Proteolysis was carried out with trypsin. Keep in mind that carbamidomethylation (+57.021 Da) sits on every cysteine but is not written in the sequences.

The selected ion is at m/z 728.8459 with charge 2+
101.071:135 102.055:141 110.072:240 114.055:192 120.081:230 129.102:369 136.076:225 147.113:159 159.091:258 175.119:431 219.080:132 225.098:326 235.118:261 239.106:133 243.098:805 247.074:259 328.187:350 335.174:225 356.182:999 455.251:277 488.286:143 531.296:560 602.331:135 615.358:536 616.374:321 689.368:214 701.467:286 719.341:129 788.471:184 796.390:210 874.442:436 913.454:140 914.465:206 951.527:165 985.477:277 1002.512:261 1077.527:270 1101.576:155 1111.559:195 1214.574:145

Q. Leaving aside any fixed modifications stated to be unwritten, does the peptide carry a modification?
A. None.

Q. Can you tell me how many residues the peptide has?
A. 12 residues.

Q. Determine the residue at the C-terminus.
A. Arginine, written R.

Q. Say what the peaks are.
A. y1 (175.119) | y5 (616.374) | b2 (247.074) | Y immonium (136.076) | y9 (1111.559) | y7 (788.471) | y8 (951.527) | Q immonium (101.071) | a2 (219.080)

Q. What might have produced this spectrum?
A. {"DMVCYTAQTLVR": "90%"}

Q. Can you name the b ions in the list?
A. b2.